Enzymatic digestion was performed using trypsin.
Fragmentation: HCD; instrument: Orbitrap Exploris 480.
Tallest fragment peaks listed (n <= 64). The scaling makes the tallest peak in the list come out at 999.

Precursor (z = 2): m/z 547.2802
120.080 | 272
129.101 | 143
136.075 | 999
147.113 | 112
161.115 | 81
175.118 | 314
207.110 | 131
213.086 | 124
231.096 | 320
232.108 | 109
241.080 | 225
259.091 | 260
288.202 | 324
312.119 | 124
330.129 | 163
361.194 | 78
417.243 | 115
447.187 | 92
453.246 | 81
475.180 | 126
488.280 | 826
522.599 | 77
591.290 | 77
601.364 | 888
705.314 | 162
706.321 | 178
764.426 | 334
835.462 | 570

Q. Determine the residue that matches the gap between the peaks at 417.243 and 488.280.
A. The gap equals 71.037 and corresponds to alanine (A), which has a residue mass of 71.037.

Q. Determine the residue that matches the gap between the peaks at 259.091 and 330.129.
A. Between the peaks lies a gap of 71.038, matching alanine (A), for which the residue mass is 71.037.

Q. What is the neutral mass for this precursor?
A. Neutral mass: 1092.546 Da; formula: (m/z − 1.00728) × 2.

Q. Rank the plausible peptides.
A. {"EEAYIAEIR": "99%"}

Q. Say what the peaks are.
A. 175.118 y1; 288.202 y2; 417.243 y3; 488.280 y4; 601.364 y5; 764.426 y6; 835.462 y7; 259.091 b2; 330.129 b3; 241.080 b2-H2O; 312.119 b3-H2O; 475.180 b4-H2O; 231.096 a2; 136.075 imm Y

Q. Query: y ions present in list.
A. y1, y2, y3, y4, y5, y6 and y7.

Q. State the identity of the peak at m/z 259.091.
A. The peak at m/z 259.091 is assigned to b2, which represents the first 2 residues (EE), charge 1+.

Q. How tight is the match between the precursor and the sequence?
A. A theoretical m/z of 547.2798 puts the error at +0.6 ppm.